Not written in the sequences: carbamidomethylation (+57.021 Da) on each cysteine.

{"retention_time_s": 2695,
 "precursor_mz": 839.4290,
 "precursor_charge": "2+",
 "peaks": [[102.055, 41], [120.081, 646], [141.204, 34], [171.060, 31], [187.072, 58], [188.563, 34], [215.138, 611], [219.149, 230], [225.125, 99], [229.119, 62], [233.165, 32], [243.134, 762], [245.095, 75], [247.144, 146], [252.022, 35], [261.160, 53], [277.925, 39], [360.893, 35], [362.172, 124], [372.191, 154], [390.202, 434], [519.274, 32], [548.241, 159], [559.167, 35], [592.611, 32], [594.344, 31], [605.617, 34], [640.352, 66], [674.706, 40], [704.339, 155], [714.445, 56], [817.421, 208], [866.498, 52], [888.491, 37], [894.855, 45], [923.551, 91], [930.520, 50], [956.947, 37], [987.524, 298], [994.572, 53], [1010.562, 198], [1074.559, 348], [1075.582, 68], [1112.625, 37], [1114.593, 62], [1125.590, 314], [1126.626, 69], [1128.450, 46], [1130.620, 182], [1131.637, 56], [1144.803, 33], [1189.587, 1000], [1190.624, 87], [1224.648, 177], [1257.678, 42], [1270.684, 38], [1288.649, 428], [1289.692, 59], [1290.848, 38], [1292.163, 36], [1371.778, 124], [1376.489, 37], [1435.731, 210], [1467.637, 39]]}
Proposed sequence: ELFVDSGLLRPM[+15.9949]VEG
Probability correct: 0.99
Other candidates: none in contention
Mods: oxidation on M12; Monoisotopic mass: 1676.8444 Da; Share of listed intensity explained: 78%; Organism: Homo sapiens; Measured neutral mass: 1676.843 Da; Order not fixed by the main ion series: E1-L2, G7-L8, P11-G15
Assigned peaks: 102.055 -> a1, 120.081 -> imm(F), 187.072 -> y2-18, 215.138 -> a2, 219.149 -> internal-FV-28, 225.125 -> b2-18, 229.119 -> internal-VE, 233.165 -> internal-LF-28, 243.134 -> b2, 245.095 -> internal-PM[+15.9949], 247.144 -> internal-FV, 261.160 -> internal-LF, 362.172 -> internal-FVD, 372.191 -> b3-18, 390.202 -> b3, 548.241 -> y5, 704.339 -> y6, 817.421 -> y7, 987.524 -> y9, 1010.562 -> y10-64, 1074.559 -> y10, 1125.590 -> y11-64, 1130.620 -> b10, 1189.587 -> y11, 1288.649 -> y12, 1435.731 -> y13

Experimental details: Source species: Homo sapiens. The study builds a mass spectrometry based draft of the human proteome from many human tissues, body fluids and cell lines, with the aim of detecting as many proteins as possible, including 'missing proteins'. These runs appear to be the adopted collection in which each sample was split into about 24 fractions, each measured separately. MS2 fragmentation method: HCD.